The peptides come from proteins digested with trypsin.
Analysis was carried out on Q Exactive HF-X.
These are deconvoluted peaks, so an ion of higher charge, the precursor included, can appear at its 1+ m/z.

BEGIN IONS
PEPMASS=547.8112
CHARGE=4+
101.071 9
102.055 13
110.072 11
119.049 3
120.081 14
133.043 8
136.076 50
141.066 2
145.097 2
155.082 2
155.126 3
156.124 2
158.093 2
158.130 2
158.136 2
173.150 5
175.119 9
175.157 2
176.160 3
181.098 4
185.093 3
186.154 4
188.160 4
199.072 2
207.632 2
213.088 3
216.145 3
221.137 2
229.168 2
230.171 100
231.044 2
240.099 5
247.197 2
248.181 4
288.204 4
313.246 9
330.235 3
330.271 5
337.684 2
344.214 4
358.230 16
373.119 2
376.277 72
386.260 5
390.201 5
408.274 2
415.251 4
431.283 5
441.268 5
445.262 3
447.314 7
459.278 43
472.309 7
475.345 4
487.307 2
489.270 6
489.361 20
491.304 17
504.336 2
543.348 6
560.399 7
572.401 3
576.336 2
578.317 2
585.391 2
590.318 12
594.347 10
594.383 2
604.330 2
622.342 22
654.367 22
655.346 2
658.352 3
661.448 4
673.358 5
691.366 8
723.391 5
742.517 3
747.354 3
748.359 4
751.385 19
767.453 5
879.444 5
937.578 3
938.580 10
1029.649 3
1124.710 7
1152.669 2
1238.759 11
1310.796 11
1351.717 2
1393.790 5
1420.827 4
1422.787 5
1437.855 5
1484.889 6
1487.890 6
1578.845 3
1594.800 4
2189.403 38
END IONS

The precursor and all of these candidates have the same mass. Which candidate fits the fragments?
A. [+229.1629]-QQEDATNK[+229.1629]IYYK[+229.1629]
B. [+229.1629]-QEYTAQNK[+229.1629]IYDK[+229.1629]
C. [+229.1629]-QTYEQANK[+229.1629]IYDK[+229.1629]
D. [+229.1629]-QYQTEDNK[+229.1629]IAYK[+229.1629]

C, sequence [+229.1629]-QTYEQANK[+229.1629]IYDK[+229.1629]. Matched fragment ions of the b and y series: 2 for A, 9 for B, 12 for C and 4 for D.

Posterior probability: 0.99
Peak assignments: tag ion at 230.17, y1 at 376.28, immonium Y at 136.08, b2 at 459.28, b3 at 622.34, y3 at 654.37, b4 at 751.39, y2 at 491.30, b1 at 358.23, immonium E at 102.06, y6 at 1238.76, a3 at 594.35, immonium Q at 101.07, y5 at 1124.71, internal ANK[+229.1629] at 543.35, y8 at 1437.86, b2-H2O at 441.27, y4 at 767.45, a2 at 431.28, b5 at 879.44, a4 at 723.39, y8-NH3 at 1420.83, a1 at 330.24, internal NK[+229.1629]I at 585.39, b3-H2O at 604.33